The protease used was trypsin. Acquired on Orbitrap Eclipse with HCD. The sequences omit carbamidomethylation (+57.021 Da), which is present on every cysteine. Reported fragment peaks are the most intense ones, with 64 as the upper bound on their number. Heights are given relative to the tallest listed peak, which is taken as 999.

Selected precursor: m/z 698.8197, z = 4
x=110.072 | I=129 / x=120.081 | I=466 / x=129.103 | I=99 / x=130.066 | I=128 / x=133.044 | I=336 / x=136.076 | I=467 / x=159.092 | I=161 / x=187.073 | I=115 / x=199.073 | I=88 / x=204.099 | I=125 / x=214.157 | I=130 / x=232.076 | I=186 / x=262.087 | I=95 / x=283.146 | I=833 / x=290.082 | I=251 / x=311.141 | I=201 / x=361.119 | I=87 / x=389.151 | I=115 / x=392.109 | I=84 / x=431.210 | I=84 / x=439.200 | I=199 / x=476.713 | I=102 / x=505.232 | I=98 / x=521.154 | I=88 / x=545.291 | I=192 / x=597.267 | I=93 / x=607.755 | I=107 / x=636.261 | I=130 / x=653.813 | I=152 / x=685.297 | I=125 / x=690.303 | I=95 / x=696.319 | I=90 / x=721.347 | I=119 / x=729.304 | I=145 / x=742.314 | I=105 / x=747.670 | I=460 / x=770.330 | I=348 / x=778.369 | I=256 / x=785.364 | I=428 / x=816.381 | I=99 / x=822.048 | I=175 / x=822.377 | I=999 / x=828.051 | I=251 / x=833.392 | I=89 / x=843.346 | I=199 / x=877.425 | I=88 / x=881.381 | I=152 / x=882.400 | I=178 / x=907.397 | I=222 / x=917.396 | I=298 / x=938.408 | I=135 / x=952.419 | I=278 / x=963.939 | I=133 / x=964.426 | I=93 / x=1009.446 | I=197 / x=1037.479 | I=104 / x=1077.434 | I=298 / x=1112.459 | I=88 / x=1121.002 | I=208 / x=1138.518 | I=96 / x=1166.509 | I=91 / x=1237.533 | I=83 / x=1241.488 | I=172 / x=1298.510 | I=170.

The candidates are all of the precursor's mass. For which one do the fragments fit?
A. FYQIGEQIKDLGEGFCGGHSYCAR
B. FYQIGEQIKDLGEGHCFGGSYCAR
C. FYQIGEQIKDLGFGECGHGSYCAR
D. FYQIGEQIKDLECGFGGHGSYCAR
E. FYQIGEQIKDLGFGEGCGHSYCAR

Answer: B

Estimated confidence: almost certain, 99%
Interpreted peaks: 110.072 = immonium H, 120.081 = immonium F, 133.044 = immonium C(cam), 136.076 = immonium Y, 187.073 = internal-GE, 232.076 = internal-CA, 283.146 = a2, 311.141 = b2, 439.200 = b3, 545.291 = b9-H2O++, 607.755 = y10++, 636.261 = y11++, 747.670 = y20+++, 770.330 = y7, 785.364 = y21+++, 828.051 = y22+++, 843.346 = y15++, 882.400 = y23+++, 907.397 = y16++, 917.396 = y8, 963.939 = y17++, 1077.434 = y9, 1121.002 = y20++